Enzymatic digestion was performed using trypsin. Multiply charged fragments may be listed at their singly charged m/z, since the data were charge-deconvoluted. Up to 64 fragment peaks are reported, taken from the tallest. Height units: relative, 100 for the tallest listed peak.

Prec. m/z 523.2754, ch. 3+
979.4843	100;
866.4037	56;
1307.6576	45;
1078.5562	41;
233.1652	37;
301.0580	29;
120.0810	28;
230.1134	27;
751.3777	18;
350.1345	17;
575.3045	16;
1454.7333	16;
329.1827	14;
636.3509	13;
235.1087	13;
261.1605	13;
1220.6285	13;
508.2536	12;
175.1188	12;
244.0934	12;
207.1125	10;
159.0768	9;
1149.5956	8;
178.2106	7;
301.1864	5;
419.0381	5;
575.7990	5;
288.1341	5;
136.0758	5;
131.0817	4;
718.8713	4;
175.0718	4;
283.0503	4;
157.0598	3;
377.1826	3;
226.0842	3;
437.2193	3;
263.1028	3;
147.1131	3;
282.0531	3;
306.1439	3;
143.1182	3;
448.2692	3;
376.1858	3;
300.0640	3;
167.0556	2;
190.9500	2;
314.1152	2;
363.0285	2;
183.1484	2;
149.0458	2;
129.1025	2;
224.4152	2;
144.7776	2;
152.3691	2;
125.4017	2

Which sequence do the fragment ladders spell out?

For the precursor at m/z 523.2754 in charge state 3+, the neutral mass is 1566.804 Da.

y ladder, starting at 19.018 for water plus a proton, read from the C-terminus:
y1 175.1188: +156.1010 = R
y3 437.2193: +262.1005 = a gap that could be D + F, or M + M
y4 508.2536: +71.0343 = A
y5 636.3509: +128.0973 = K
y6 751.3777: +115.0268 = D
y7 866.4037: +115.0260 = D
y8 979.4843: +113.0806 = L/I
y9 1078.5562: +99.0719 = V
y10 1149.5956: +71.0394 = A
y11 1220.6285: +71.0329 = A
y12 1307.6576: +87.0291 = S
y13 1454.7333: +147.0757 = F
Whole peptide (MH+) minus the last y ion: 113.08 = L/I

What the steps support is LFSAAVLDDKA<gap 262.1005>R; they leave the rest open. Mass does not tell L from I, so L stands for either.

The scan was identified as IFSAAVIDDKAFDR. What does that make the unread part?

FD weighs 262.095, for the gap of 262.1005.
Total: 1566.804 Da calculated, 1566.804 Da from the precursor.

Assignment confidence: near certain
Peak assignments:
mz,ion
979.4843,y8
866.4037,y7
1307.6576,y12
1078.5562,y9
233.1652,a2
120.0810,Imm-F
230.1134,SAA internal
751.3777,y6
575.3045,y10++
1454.7333,y13
329.1827,SAAV internal
636.3509,y5
235.1087,FS internal
261.1605,b2
1220.6285,y11
508.2536,y4
175.1188,y1
207.1125,FS-CO internal
159.0768,SA internal
1149.5956,y10
288.1341,FSA-H2O internal
131.0817,SA-CO internal
718.8713,y13-H2O++
377.1826,FSAA internal
437.2193,y3
263.1028,FD internal
306.1439,FSA internal
376.1858,y6++